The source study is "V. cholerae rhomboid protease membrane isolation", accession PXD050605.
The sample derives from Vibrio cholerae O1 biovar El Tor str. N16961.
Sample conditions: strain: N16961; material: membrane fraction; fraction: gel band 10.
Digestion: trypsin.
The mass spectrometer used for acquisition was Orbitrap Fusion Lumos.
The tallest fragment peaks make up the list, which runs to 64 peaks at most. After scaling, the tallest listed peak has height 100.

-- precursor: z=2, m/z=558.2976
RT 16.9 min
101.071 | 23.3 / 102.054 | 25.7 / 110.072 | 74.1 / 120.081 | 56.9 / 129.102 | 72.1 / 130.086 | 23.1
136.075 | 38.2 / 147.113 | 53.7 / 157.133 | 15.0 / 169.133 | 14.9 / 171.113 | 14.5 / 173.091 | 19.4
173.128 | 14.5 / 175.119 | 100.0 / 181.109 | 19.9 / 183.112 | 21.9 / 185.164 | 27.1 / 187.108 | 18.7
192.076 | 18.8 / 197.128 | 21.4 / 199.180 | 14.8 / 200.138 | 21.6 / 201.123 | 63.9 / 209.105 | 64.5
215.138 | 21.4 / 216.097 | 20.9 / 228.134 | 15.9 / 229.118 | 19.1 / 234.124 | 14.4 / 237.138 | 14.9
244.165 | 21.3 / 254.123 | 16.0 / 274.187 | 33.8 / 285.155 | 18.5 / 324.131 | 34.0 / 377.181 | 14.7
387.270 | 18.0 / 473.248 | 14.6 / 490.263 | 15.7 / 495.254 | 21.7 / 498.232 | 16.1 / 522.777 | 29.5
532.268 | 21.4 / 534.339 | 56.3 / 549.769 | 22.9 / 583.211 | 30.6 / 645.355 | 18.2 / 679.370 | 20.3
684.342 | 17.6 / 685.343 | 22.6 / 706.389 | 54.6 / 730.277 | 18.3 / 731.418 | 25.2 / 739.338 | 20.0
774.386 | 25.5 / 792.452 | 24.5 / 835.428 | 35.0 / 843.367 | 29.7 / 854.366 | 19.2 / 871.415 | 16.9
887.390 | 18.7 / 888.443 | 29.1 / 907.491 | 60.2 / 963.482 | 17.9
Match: AHDLAISNFK
P(correct): 99%
Chemical formula: C50H78N14O15 | Precursor mass error: +3.2 ppm | Explained intensity: 31% | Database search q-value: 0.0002 | Source protein: Dihydroorotate dehydrogenase (quinone) (pyrD, Q9KRZ2) | Location: 18-27
Ion assignments:
110.07  imm. H
120.08  imm. F
129.10  y1-H2O+
130.09  y1-NH3+
147.11  y1+
181.11  a2+
209.11  b2+
324.13  b3+
495.25  y4+
522.78  y9++
679.37  y6+
792.45  y7+
907.49  y8+